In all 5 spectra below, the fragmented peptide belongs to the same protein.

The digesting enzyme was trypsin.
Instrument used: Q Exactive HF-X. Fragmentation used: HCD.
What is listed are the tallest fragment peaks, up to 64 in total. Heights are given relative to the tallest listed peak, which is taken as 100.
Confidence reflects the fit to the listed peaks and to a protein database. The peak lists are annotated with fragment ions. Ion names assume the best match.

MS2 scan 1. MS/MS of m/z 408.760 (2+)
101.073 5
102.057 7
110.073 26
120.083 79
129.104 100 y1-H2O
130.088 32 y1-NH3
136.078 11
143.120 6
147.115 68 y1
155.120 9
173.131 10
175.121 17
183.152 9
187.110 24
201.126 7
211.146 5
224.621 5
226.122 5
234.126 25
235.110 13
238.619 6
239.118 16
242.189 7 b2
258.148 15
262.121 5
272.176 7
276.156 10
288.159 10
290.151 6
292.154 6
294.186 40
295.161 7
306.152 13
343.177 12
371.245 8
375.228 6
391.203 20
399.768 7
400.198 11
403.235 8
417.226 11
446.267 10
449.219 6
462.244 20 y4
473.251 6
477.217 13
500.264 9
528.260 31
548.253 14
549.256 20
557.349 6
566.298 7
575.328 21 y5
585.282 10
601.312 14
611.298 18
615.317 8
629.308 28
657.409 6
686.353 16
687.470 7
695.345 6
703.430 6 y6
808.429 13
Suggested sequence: LKLPMSK, good, 95%

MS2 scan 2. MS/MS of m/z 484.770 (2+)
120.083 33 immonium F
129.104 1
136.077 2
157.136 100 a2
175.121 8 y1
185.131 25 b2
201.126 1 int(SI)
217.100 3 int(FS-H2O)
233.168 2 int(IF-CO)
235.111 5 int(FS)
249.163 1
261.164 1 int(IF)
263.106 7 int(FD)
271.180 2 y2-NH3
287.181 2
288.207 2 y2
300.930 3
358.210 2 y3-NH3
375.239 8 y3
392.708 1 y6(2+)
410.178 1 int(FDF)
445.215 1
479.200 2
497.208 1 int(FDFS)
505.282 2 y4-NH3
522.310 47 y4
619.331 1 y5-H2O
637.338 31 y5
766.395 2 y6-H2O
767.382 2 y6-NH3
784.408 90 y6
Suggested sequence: AIFDFSIR, firm, 99%

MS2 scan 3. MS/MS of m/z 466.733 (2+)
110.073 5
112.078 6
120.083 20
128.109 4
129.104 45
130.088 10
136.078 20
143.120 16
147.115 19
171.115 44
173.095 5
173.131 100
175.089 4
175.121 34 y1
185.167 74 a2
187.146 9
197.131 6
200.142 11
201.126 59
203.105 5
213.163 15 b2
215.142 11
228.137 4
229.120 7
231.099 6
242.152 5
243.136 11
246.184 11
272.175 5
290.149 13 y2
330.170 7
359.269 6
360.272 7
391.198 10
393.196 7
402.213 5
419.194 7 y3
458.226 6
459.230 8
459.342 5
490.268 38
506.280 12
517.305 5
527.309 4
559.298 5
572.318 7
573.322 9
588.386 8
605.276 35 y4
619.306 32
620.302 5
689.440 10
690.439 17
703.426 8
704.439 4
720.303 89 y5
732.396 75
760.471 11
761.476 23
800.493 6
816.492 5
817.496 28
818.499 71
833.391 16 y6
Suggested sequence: VIDWEDR, firm, 99%

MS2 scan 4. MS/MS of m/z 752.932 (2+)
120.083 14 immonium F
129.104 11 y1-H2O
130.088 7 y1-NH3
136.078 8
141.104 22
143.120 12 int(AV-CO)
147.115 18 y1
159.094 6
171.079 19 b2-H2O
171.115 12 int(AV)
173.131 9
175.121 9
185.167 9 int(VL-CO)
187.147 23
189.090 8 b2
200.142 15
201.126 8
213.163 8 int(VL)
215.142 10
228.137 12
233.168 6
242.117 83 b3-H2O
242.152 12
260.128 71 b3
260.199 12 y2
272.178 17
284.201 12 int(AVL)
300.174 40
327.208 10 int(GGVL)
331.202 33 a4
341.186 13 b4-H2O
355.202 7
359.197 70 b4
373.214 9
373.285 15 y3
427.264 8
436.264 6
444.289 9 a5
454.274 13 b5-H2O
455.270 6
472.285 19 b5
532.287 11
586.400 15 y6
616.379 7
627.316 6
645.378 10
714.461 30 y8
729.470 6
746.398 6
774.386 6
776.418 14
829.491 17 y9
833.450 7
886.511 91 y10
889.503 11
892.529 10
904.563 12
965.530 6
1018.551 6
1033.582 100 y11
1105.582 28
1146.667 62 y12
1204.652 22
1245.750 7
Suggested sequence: STAVLFGDGAGGVLLK, firm, 99%
Another precursor seems to contribute: IWVSEIMLQQTR [z=2] - y1 = 175.121, b2 = 300.174, y4 = 532.287, y5 = 645.378, y6 = 776.418, y7 = 889.503, y8 = 1018.551, y9 = 1105.582, y10 = 1204.652

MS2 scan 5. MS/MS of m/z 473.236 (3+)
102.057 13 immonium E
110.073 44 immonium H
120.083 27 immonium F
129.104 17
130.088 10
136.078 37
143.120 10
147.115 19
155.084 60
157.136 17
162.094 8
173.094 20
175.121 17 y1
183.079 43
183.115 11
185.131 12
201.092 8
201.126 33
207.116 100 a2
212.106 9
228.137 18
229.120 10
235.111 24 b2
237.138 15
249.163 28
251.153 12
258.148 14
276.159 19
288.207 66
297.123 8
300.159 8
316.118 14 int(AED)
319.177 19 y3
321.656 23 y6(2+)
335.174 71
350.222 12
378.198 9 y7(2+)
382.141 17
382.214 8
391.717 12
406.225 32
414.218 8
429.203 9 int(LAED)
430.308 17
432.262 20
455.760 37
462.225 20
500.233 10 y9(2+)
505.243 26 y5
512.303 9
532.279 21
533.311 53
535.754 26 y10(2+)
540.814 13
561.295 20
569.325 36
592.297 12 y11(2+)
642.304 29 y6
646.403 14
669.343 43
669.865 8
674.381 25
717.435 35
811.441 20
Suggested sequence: SFLAEDIHADGSR, firm, 99%
Another precursor seems to contribute: EVAITGLSR [z=2] - b2 = 229.120, b3 = 300.159, y4 = 432.262, y5 = 533.311, y7 = 717.435

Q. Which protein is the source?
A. Beta-ketoacyl-[acyl-carrier-protein] synthase III (fabH, A0AAW8RF71, Carnobacterium divergens).

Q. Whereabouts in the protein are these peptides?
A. VIDWEDR (144-150), STAVLFGDGAGGVLLK (151-166), SFLAEDIHADGSR (173-185), AIFDFSIR (219-226), LKLPMSK (266-272).

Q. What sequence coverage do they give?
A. That is 51 of 327 residues, so 16%.